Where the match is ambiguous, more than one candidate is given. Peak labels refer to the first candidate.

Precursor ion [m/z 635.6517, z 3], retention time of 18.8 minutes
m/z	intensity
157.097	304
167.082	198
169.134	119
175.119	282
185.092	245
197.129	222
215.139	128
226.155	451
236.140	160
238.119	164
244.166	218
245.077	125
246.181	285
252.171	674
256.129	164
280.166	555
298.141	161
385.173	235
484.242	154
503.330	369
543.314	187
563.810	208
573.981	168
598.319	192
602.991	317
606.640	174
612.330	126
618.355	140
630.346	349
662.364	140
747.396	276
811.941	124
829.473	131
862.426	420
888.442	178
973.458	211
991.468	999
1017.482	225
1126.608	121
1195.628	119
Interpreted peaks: 157.10 [a2]; 167.08 [b2-H2O]; 185.09 [b2]; 238.12 [b3-H2O]; 246.18 [y2]; 256.13 [b3]; 298.14 [internal PAE]; 385.17 [b4]; 484.24 [b5]; 543.31 [y5]; 563.81 [y11(2+)]; 598.32 [y12-H3PO4(2+)]; 602.99 [p-H3PO4(3+)]; 606.64 [y17(3+)]; 612.33 [b6]; 630.35 [y6]; 662.36 [y13-H3PO4(2+)]; 811.94 [y16-H3PO4(2+)]; 829.47 [y8]; 1126.61 [y11]; 1195.63 [y12-H3PO4]
Leading candidate: SPAEVKS[Phospho]PAEAKSPAEVK
Probability correct: 99%
Modified residues: phosphorylation on S7 | Chemical formula: C79H134N21O31P | Matched intensity: 41% | Bond coverage: 11 of 17 | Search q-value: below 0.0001 | From protein: Neurofilament heavy polypeptide (Nefh, P19246) | Species: Mus musculus | Neutral mass: 1903.933 Da | Residues whose order the peaks leave open: P8-E10, A11-K12, P14-E16, V17-K18

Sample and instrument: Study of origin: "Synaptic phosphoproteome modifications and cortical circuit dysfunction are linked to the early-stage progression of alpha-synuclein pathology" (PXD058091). Sample organism: Mus musculus. The proteins underwent trypsin digestion. Acquisition details: instrument Orbitrap Fusion Lumos, fragmentation HCD.